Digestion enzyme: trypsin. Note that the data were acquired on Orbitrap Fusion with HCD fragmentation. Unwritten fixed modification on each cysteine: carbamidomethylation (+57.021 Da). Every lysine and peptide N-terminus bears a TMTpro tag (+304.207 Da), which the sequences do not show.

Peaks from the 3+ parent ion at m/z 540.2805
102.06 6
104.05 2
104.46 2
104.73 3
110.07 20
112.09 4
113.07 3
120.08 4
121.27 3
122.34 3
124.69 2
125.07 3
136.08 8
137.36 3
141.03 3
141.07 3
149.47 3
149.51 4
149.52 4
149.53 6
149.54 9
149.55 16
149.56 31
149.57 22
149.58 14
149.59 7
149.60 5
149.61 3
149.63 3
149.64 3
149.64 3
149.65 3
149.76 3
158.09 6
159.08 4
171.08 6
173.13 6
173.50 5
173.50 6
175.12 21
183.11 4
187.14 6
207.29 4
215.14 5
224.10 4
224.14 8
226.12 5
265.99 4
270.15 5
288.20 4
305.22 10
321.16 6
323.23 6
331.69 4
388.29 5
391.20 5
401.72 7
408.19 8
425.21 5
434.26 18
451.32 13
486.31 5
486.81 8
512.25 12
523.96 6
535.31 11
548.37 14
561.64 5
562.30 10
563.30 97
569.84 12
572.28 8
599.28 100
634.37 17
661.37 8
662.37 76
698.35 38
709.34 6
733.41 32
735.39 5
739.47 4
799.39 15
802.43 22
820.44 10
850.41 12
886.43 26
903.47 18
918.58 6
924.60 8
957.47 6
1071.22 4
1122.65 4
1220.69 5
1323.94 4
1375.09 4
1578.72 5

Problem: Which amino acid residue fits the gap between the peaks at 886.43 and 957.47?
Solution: The step is 71.04; alanine (A) has residue mass 71.04 and matches it.

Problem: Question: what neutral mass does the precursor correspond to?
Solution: The neutral mass is 1617.820 Da, from (m/z − 1.00728) × 3.

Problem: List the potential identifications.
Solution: EEVASTVSSSYR [99%]

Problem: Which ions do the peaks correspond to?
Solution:
* 175.12 = y1
* 425.21 = y3
* 512.25 = y4
* 599.28 = y5
* 698.35 = y6
* 799.39 = y7
* 886.43 = y8
* 957.47 = y9
* 434.26 = b1
* 563.30 = b2
* 662.37 = b3
* 733.41 = b4
* 820.44 = b5
* 158.09 = y1-NH3
* 321.16 = y2-NH3
* 408.19 = y3-NH3
* 391.20 = y7-H2O^2+
* 802.43 = b5-H2O
* 903.47 = b6-H2O
* 535.31 = a2
* 634.37 = a3
* 141.07 = AS-H2O internal
* 159.08 = AS internal
* 102.06 = immonium E
* 112.09 = immonium R-NH3
* 136.08 = immonium Y
* 305.22 = cleaved tag

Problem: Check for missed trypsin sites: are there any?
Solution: Missed sites: 0.

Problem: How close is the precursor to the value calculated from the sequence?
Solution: Error in ppm: +1.6 (calculated m/z 540.2796).

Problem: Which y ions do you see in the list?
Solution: y1, y3, y4, y5, y6, y7, y8 and y9.

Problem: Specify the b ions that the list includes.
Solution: b1, b2, b3, b4 and b5.